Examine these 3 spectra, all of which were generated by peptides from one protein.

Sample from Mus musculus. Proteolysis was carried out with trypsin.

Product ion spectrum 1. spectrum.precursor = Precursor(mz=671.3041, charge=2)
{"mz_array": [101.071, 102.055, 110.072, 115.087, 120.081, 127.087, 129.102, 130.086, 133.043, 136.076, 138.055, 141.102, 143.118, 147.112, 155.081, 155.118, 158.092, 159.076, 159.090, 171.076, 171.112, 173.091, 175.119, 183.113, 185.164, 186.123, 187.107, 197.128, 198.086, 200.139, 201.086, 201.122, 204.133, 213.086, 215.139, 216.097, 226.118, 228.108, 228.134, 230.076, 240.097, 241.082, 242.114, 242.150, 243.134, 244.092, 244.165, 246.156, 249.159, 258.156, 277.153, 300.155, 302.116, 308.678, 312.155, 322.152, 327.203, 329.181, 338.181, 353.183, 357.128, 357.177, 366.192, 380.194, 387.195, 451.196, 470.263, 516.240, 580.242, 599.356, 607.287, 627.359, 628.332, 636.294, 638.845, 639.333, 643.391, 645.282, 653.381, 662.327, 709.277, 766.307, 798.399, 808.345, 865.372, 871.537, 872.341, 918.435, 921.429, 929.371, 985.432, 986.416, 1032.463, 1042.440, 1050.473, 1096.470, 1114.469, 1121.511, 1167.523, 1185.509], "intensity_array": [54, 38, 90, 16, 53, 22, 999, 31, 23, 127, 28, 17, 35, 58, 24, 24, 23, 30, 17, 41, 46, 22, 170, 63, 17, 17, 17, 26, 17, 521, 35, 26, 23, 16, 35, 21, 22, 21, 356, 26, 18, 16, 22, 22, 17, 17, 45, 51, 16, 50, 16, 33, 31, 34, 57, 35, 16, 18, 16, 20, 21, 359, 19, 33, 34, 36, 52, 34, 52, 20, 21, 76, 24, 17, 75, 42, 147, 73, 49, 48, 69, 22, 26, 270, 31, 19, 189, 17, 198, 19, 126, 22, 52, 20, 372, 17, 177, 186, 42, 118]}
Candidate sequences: {"(+57.02)-VAELYEEEM(+15.99)R": 0.85}
Explained peaks:
175.119 → y1+
322.152 → y2+
451.196 → y3+
580.242 → y4+
709.277 → y5+
872.341 → y6+
985.432 → y7+
1114.469 → y8+
1185.509 → y9+
228.134 → b2+
357.177 → b3+
470.263 → b4+
158.092 → y1-NH3+
258.156 → y2-CH4SO+
387.195 → y3-CH4SO+
516.240 → y4-CH4SO+
645.282 → y5-CH4SO+
808.345 → y6-CH4SO+
921.429 → y7-CH4SO+
1050.473 → y8-CH4SO+
1096.470 → y8-H2O+
1121.511 → y9-CH4SO+
129.102 → a1+
200.139 → a2+
329.181 → a3+
173.091 → int. AE-CO
201.086 → int. AE
215.139 → int. EL-CO
243.134 → int. EL
249.159 → int. LY-CO
277.153 → int. LY
102.055 → immonium E
136.076 → immonium Y

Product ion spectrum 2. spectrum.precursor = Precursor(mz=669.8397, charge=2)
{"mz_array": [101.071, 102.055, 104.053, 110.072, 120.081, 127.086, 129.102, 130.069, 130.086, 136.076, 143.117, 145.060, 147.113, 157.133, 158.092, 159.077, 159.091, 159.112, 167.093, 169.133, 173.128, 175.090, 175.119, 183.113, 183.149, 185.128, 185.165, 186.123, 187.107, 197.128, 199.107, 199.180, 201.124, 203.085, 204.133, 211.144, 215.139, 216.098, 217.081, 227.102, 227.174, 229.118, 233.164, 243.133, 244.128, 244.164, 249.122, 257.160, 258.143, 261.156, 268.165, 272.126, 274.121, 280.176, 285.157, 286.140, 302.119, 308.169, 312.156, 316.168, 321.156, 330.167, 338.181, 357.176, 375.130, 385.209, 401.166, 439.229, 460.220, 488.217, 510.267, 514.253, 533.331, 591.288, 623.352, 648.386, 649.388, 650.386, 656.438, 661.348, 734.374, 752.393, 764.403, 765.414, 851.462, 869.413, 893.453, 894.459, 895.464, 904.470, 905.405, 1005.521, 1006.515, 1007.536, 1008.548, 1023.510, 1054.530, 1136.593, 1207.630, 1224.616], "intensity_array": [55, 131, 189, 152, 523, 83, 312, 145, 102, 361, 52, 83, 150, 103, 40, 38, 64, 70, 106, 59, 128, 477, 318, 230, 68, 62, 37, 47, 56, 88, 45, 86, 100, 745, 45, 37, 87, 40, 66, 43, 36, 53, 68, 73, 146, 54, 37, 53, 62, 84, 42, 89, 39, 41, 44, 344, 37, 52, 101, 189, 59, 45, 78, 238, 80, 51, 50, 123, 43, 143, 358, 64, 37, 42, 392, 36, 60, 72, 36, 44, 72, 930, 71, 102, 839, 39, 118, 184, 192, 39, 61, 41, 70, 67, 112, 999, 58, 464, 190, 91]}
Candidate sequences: {"MALD(+57.02)VEIATYR": 0.90}
Explained peaks:
175.119 → y1+
338.181 → y2+
439.229 → y3+
510.267 → y4+
623.352 → y5+
752.393 → y6+
851.462 → y7+
1023.510 → y8+
1136.593 → y9+
1207.630 → y10+
203.085 → b2+
316.168 → b3+
488.217 → b4+
158.092 → y1-NH3+
321.156 → y2-NH3+
175.090 → a2+
460.220 → a4+
157.133 → int. AL-CO
185.128 → int. AL
201.124 → int. VE-CO
215.139 → int. EI-CO
229.118 → int. VE
243.133 → int. EI
244.128 → int. D(+57.02)V-CO
258.143 → int. LD(+57.02)-CO
272.126 → int. D(+57.02)V
286.140 → int. LD(+57.02)
357.176 → int. ALD(+57.02)
385.209 → int. LD(+57.02)V
401.166 → int. D(+57.02)VE
514.253 → int. LD(+57.02)VE
102.055 → immonium E
104.053 → immonium M
136.076 → immonium Y

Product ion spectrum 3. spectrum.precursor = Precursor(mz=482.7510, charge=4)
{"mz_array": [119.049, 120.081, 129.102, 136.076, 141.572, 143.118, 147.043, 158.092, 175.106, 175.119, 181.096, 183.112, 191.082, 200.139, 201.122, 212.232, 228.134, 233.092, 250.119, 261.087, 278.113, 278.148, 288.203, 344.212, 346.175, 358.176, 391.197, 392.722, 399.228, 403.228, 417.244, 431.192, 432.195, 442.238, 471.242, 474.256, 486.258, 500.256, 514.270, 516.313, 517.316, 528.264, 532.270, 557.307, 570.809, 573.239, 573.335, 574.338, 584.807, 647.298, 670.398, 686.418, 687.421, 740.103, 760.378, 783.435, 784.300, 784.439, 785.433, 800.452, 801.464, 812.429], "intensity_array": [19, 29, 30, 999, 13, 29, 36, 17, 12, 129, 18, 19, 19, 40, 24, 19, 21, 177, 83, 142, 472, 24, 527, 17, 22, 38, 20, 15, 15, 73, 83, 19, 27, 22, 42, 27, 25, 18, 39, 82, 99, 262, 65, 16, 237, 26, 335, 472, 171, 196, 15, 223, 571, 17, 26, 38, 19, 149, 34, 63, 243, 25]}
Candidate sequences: {"ARVDVERDNLIDDLQ(+0.98)R": 0.98}
Explained peaks:
175.119 → y1+
417.244 → y3+
532.270 → y4+
647.298 → y5+
760.378 → y6+
442.238 → b4+
471.242 → b8++
528.264 → b9++
584.807 → b10++
158.092 → y1-NH3+

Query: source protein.
Desmin (Des, P31001).

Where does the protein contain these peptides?
VAELYEEEMR (150-159), ARVDVERDNLIDDLQR (173-188), MALDVEIATYR (395-405).

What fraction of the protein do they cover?
Coverage = 37/469 residues = 8%.